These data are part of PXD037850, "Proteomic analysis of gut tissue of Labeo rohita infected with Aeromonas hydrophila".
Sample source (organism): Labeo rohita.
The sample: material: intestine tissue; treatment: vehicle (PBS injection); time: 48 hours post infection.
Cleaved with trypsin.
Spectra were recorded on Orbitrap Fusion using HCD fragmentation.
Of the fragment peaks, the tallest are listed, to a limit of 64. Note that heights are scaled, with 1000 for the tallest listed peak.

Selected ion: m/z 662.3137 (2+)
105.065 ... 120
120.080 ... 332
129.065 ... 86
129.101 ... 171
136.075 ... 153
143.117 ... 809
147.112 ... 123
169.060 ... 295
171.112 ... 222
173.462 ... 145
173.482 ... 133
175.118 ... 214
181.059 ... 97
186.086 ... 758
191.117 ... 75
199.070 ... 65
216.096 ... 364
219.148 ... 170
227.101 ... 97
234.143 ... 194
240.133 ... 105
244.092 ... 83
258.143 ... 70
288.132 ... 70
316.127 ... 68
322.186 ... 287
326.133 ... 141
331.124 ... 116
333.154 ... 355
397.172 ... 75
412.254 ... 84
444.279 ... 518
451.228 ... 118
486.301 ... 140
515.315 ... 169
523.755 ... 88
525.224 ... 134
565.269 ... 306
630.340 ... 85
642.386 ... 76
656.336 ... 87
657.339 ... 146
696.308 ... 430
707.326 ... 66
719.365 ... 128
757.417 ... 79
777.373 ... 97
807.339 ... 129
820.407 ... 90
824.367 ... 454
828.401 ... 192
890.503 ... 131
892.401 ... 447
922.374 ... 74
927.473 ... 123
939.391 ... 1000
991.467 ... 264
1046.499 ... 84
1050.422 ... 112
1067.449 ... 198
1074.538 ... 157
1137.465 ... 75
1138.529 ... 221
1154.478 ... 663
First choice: GQFVDM[Oxidation]DAPLSK
ID confidence: 0.50
Alternatives: GQFVDM[Oxidation]DAPISK [0.50]
Leucine and isoleucine cannot be told apart here.
Ion assignments (first sequence):
ion	m/z
imm F	120.08
y1-H2O	129.10
y1	147.11
b2-NH3	169.06
b2	186.09
y2	234.14
b3-NH3	316.13
b3	333.15
y4	444.28
y5	515.32
y6	630.34
y7	777.37
y8-CH4SO	828.40
y8	892.40
y9-CH4SO	927.47
y9	991.47
y10-CH4SO	1074.54
y10	1138.53
Apparently also in the isolation window: GISQDQMNEFR, charge 2, m/z 662.80; its peaks: b2 171.11, y1 175.12, b3 258.14, y2 322.19, y3 451.23, y4 565.27, y5 696.31, y6 824.37, y7 939.39, y8 1067.45, y9 1154.48